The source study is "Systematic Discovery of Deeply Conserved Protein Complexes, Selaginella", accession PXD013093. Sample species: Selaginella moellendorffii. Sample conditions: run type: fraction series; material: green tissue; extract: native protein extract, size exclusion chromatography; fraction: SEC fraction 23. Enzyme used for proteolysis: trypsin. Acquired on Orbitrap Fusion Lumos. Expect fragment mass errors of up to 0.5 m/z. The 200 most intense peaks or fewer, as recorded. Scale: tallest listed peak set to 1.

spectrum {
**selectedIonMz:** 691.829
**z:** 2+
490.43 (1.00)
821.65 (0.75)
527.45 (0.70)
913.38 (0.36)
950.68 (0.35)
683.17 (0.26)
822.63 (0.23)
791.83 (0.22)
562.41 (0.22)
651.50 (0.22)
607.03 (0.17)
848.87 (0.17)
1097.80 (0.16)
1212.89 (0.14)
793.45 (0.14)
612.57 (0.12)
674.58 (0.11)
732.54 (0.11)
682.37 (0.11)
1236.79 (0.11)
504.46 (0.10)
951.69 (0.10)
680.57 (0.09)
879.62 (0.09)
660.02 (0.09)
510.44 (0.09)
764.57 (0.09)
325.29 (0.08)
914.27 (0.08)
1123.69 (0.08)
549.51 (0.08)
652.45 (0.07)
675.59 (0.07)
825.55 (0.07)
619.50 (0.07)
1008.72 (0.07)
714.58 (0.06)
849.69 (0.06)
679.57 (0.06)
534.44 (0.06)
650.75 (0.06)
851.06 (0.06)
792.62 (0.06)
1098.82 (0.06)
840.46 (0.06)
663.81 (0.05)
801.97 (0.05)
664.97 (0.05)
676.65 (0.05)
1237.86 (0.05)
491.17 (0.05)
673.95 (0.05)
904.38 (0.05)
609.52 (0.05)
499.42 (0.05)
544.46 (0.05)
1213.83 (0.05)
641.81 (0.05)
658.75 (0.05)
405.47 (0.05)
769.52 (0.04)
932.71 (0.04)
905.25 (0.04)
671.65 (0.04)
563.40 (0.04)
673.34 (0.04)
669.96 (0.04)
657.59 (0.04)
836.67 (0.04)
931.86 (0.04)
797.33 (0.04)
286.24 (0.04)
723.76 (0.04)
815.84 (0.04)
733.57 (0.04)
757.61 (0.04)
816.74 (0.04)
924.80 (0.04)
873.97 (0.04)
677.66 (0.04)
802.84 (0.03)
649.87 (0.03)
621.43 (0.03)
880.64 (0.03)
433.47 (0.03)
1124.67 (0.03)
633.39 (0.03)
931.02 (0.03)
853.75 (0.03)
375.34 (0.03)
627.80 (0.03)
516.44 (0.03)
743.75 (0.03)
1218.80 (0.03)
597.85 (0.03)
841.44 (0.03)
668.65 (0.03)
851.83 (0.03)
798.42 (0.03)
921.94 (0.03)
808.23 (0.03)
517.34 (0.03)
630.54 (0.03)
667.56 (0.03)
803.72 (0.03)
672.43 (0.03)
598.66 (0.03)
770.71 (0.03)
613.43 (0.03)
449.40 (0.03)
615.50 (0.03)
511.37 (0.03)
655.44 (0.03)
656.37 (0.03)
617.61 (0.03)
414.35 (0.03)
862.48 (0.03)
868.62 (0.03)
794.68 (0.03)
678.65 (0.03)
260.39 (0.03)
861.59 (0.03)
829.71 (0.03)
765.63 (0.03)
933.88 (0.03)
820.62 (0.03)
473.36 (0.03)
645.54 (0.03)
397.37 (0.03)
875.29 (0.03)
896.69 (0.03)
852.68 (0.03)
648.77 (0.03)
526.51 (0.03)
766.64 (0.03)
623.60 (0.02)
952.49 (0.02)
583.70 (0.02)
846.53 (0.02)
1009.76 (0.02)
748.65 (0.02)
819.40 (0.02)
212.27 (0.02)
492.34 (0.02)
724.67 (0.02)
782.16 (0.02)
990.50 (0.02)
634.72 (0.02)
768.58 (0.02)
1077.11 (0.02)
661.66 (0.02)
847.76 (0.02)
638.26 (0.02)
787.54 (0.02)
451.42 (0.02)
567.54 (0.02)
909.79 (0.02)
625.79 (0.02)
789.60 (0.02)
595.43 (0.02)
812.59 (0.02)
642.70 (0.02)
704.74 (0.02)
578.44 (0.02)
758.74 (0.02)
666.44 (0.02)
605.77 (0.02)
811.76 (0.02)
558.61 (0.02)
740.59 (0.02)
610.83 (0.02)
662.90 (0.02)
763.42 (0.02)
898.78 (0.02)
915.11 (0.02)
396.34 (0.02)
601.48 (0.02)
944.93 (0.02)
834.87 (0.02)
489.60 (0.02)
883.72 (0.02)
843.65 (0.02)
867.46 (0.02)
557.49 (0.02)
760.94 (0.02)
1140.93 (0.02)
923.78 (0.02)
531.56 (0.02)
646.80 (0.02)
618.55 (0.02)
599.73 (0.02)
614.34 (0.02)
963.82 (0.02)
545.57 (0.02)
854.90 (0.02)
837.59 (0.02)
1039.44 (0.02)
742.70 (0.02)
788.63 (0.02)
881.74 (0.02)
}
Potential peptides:
1) GLDFEGLM(ox)EDLK - confident
Modifications: oxidation on M8; Molecular formula: C60H95N13O22S; Explained intensity: 34%; Precursor neutral mass: 1381.643 Da
Labelled peaks: y2 at 260.39, y3 at 375.34, b4 at 433.47, y4 at 504.46, a5 at 534.44, b5-H2O at 544.46, b5-H2O isotope at 545.57, b5 at 562.41, b5 isotope at 563.40, b6-H2O at 601.48, y10^2+ at 607.03, b6 at 619.50, y5 at 651.50, y5 isotope at 652.45, precursor-H2O^2+ at 683.17, b7-H2O at 714.58, b7 at 732.54, b7 isotope at 733.57, y6 at 764.57, y6 isotope at 765.63, y7 at 821.65, y7 isotope at 822.63, b8-H2O at 861.59, b8 at 879.62, b8 isotope at 880.64, y8 at 950.68, y8 isotope at 951.69, b9 at 1008.72, b9 isotope at 1009.76, y9 at 1097.80, y9 isotope at 1098.82, b10 at 1123.69, b10 isotope at 1124.67, y10 at 1212.89, y10 isotope at 1213.83, b11 at 1236.79, b11 isotope at 1237.86